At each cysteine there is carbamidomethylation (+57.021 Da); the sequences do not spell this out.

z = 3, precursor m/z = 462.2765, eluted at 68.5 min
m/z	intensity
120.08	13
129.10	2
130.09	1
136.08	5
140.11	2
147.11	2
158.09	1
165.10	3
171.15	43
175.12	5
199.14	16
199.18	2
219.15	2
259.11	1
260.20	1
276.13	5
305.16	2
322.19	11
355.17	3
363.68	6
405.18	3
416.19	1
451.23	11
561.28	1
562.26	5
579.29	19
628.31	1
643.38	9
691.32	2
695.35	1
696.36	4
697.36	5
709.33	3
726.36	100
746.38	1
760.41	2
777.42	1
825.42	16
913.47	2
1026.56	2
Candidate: VGGRLEDTK[+56.0262]LIK, probability 0.40
Measured neutral mass: 1383.808 Da
Peak labels:
120.08	13	?
129.10	2	a2+
130.09	1	y1-NH3+
136.08	5	?
140.11	2	?
147.11	2	y1+
158.09	1	?
165.10	3	?
171.15	43	?
175.12	5	?
199.14	16	?
199.18	2	?
219.15	2	?
259.11	1	?
260.20	1	y2+
276.13	5	?
305.16	2	?
322.19	11	?
355.17	3	?
363.68	6	?
405.18	3	?
416.19	1	?
451.23	11	?
561.28	1	?
562.26	5	?
579.29	19	?
628.31	1	?
643.38	9	y11++
691.32	2	?
695.35	1	?
696.36	4	?
697.36	5	?
709.33	3	?
726.36	100	?
746.38	1	?
760.41	2	?
777.42	1	?
825.42	16	?
913.47	2	?
1026.56	2	?

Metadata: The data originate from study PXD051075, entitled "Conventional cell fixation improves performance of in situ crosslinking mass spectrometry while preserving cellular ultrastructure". Species in the dataset: Escherichia coli and Homo sapiens. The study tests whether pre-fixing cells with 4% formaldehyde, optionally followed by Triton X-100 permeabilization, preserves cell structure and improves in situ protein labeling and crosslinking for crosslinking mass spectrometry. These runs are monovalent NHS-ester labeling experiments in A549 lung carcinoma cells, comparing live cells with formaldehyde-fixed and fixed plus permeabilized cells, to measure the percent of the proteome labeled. Recorded for this sample: strain: A549; material: cells; treatment: 4% formaldehyde fixation; dose: 1 mM labeling reagent; time: 30 min labeling; medium: Ham's F-12K with 10% FBS. Protease for the digest: trypsin. Instrument = Orbitrap Eclipse; fragmentation = HCD.